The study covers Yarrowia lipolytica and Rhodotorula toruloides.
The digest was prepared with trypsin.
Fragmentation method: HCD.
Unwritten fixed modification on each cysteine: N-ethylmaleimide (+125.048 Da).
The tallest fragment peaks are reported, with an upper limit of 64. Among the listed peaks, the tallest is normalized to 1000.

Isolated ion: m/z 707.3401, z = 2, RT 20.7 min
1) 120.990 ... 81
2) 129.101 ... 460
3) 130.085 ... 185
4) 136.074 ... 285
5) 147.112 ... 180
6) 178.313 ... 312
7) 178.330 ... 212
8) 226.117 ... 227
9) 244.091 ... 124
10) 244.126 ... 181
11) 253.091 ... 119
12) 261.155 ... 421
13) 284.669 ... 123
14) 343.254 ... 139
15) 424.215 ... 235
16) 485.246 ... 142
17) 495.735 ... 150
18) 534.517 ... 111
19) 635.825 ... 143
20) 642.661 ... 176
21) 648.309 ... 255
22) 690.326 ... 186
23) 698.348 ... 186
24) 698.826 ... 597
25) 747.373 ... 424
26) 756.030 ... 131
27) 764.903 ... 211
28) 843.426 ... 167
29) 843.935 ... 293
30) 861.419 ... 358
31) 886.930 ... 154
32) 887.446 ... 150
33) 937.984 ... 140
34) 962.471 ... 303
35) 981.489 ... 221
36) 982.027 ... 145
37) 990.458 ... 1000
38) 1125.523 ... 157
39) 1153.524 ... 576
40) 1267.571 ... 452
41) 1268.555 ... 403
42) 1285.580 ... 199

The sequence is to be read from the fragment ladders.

The precursor appears at m/z 707.3401 with charge 2+; its neutral mass is 1412.666 Da.

y series read C-terminus first; origin at water plus a proton (19.018):
y1 147.112: +128.094 = K
y2 261.155: +114.043 = N
y3 424.215: +163.060 = Y
Taking the last y ion from MH+ leaves 989.46 = unidentified residues

Here is the b series, read from the N-terminus and starting from a proton (1.007):
b 485.246: +484.239 = unidentified residues
b 648.309: +163.063 = Y
b 747.373: +99.064 = V
b 861.419: +114.046 = N
b 990.458: +129.039 = E
b 1153.524: +163.066 = Y
b 1267.571: +114.047 = N
Step from the last b ion to MH+ less water: 128.09 = K

That gives <484.239>YVNEYNK; these steps do not settle the rest.

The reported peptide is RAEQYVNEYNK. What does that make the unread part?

RAEQ weighs 484.239, for the gap of 484.239.
Its calculated mass is 1412.668 Da, and the precursor gives 1412.666.

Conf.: 99%
Explained peaks:
990.458 b8
698.826 parent-NH3^2+
1153.524 b9
129.101 y1-H2O
1267.571 b10
747.373 b6
261.155 y2
861.419 b7
962.471 a8
136.074 imm Y
648.309 b5
424.215 y3
130.085 y1-NH3
244.126 y2-NH3
147.112 y1
1125.523 a9
495.735 b8^2+
485.246 b4
244.091 internal-NE